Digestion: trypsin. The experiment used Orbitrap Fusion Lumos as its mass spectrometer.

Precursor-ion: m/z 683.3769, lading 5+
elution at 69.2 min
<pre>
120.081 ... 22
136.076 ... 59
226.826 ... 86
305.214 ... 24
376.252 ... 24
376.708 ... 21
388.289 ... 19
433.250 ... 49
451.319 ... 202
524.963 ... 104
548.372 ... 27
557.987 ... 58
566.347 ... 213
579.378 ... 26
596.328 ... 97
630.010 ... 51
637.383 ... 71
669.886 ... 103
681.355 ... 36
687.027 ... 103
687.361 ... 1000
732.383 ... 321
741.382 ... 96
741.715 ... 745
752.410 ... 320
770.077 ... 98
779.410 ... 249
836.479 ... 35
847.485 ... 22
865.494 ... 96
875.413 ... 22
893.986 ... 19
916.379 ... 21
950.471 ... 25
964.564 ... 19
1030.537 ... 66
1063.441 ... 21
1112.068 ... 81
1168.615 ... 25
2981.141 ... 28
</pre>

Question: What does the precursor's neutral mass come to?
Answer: 3411.848 Da, which is the difference m/z − 1.00728 multiplied by 5.

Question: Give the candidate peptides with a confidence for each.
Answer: [+304.2071]-HK[+304.2071]AEYTPHVDTGDYIIVLN[+0.9840]ADK[+304.2071], 99%

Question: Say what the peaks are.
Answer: 136.076 (Y immonium) | 305.214 (intact tag) | 376.708 (y4^2) | 433.250 (y5^2) | 451.319 (y1) | 524.963 (b8^3) | 557.987 (b9^3) | 566.347 (y2) | 596.328 (b10^3) | 630.010 (b11^3) | 637.383 (y3) | 669.886 (b6^2) | 687.361 (b13^3) | 741.715 (b14^3) | 752.410 (y4) | 779.410 (b15^3) | 836.479 (b9^2) | 847.485 (y5-H2O) | 865.494 (y5) | 893.986 (b10^2) | 964.564 (y6) | 1030.537 (b13^2) | 1112.068 (b14^2) | 1168.615 (b15^2)

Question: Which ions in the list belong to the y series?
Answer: y1, y2, y3, y4, y5 and y6.